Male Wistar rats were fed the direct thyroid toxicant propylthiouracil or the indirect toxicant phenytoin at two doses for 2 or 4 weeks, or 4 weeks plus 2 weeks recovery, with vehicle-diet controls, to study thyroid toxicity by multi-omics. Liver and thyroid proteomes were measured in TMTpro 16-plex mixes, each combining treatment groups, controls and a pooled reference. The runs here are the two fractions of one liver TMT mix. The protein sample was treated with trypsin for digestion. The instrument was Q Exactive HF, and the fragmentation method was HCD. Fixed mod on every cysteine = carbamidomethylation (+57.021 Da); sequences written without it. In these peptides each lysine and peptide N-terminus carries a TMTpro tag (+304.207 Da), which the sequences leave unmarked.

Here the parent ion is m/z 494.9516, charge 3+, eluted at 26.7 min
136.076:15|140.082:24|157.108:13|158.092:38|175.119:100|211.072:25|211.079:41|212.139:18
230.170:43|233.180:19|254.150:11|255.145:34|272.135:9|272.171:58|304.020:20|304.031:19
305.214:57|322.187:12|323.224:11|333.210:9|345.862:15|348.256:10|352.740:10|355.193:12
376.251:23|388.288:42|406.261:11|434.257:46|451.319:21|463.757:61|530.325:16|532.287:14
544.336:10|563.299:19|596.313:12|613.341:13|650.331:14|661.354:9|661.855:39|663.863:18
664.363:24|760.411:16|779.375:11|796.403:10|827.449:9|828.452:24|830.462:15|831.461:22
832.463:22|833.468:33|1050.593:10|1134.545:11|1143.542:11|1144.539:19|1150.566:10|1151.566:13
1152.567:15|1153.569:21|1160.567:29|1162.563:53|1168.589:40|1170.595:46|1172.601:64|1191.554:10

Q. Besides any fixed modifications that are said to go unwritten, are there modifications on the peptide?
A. None to report.

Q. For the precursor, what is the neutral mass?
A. Evaluating 3 × (m/z − 1.00728) gives 1481.833 Da.

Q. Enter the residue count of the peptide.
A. A total of 7 residues.

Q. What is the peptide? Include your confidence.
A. EESEKPR
Conf.: 99%

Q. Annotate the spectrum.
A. y1-H2O at 157.108 | y1-NH3 at 158.092 | y1 at 175.119 | y2-NH3 at 255.145 | y2 at 272.171 | tag ion at 305.214 | y3++ at 352.740 | a1 at 406.261 | b1 at 434.257 | b2 at 563.299 | b3 at 650.331 | b4 at 779.375

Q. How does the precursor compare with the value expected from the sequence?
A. m/z calculated: 494.9518. Resulting error: -0.4 ppm.

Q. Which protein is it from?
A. RCG35120, isoform CRA_b (rCG_35120, A6HIG3), residues 105 to 111.

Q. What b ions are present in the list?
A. b1, b2, b3 and b4.

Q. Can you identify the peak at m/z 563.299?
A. The signal at m/z 563.299 is annotated b2: the first 2 residues (EE), charge 1+.